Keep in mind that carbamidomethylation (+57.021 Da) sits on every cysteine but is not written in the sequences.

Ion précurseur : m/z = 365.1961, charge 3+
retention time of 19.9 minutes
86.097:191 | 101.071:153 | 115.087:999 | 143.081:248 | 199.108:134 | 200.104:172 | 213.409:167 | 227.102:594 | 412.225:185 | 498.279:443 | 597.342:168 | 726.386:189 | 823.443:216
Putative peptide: AAGAPEVHVSR
Match probability: 0.99
Chemical formula: C46H76N16O15
Error: -1.0 ppm
Protein match: SDR family oxidoreductase (F6W70_15885, A0AAD3ZXL1)
Protein positions: 50-60
Order not fixed by the main ion series: H8-R11
Annotation: {"498.279": "y4", "597.342": "y5", "726.386": "y6", "823.443": "y7", "412.225": "y7^2", "143.081": "b2", "200.104": "b3", "115.087": "a2", "199.108": "internal PE-CO", "227.102": "internal PE"}

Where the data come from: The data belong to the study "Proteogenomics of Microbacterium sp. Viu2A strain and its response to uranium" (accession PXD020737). Sample: Microbacterium sp. Experimental condition: strain: Viu2A. Cleaved with trypsin. Which instrument? Q Exactive HF.